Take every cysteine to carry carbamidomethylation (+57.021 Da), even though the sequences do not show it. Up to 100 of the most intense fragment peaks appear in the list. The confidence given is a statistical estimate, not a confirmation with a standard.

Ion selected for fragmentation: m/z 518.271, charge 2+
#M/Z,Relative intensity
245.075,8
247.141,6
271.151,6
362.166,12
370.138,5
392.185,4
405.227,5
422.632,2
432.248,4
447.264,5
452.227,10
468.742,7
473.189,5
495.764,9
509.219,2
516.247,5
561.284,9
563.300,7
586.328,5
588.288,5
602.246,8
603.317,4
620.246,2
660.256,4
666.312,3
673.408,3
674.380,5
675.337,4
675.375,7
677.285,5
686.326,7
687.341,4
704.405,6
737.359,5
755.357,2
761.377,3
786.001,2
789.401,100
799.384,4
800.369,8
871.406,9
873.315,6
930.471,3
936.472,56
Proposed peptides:
- VFDIEDIGK 99%
PTMs: none
Chemical formula: C47H74N10O16
Monoisotopic mass: 1034.5284 Da
Share of listed intensity explained: 56%
Backbone bonds with an ion: 5 of 8
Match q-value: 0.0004
Residues the ladder does not order: D6-K9
Ion assignments: [(789.401, "y(7)"), (936.472, "y(8)"), (362.166, "b(3)"), (871.406, "b(8)-H2O"), (561.284, "y(5)"), (468.742, "y(8)^2"), (247.141, "b(2)"), (473.189, "internal-DIED"), (674.380, "y(6)"), (432.248, "y(4)")]

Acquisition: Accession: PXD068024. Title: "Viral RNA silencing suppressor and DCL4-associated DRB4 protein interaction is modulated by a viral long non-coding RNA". Sample organism: Nicotiana benthamiana. Conditions of this sample: material: leaf; treatment: TurboID-EYFP-p14 (bait); extract: streptavidin enrichment of biotinylated proteins; dose: 200 µM biotin; time: 40 h post-infiltration plus 6 h biotin; method: timsTOF Pro 2, DDA. Enzymatic digestion was performed using trypsin.